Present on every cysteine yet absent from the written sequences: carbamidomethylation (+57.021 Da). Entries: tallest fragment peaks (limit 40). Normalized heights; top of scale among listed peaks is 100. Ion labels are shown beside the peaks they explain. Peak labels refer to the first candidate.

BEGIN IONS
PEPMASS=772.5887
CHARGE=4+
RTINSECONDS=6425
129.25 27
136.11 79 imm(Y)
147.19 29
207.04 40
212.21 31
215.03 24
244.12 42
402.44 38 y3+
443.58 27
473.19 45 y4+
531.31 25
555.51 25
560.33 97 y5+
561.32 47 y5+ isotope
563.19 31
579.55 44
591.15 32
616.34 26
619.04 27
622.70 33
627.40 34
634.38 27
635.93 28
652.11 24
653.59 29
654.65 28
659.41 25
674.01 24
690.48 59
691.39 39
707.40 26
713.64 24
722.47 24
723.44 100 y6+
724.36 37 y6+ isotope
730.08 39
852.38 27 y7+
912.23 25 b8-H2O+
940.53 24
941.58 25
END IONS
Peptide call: EENNKDEAPNLVIENES(+79.97)DDEYSALNR, probability 0.90
Modifications: phosphorylation on S17
Molecular formula: C123H192N35O56P
Error: +8.6 ppm
Matched intensity: 35%
Residues whose order the peaks leave open: E1-D19, L24-R26

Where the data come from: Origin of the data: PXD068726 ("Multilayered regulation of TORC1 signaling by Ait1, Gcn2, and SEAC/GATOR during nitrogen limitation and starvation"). The sample was taken from Saccharomyces cerevisiae. The sample was digested using trypsin. Measured on Orbitrap Fusion Lumos. Fragments were measured at unit resolution, so match them within 0.5 m/z.